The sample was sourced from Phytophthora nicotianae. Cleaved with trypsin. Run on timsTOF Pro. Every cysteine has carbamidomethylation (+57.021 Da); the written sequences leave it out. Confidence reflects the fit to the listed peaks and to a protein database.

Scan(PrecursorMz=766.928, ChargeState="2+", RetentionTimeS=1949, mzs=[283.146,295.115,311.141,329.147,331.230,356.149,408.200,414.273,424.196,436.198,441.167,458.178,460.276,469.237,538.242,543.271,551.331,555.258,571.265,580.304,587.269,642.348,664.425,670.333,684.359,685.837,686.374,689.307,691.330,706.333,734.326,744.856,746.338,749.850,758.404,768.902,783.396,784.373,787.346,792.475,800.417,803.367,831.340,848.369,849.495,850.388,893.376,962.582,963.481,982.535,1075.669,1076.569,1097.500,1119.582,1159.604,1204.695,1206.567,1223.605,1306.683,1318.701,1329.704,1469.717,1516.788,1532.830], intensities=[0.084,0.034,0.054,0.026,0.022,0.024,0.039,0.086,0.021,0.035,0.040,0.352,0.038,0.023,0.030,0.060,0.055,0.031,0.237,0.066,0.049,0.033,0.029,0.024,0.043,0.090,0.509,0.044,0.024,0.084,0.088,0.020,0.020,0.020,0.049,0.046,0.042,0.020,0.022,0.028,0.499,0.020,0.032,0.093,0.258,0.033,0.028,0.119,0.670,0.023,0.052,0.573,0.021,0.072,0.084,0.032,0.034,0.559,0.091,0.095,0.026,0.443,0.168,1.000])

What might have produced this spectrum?
#1 DVNELIGQLHPLGK, almost certain

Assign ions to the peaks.
311.141 -> b3-H2O, 329.147 -> b3, 414.273 -> y4, 441.167 -> b4-NH3, 551.331 -> y5, 664.425 -> y6, 684.359 -> b6, 758.404 -> parent-NH3^2+, 792.475 -> y7, 849.495 -> y8, 962.582 -> y9, 982.535 -> b9, 1075.669 -> y10, 1119.582 -> b10, 1204.695 -> y11, 1329.704 -> b12
Further peaks fit a co-eluting peptide: YFM[Oxidation]LYNPEELAK [z=2] - 458.178 -> b3, 460.276 -> y4, 686.374 -> y6, 734.326 -> b5, 800.417 -> y7, 848.369 -> b6, 963.481 -> y8, 1076.569 -> y9, 1223.605 -> y10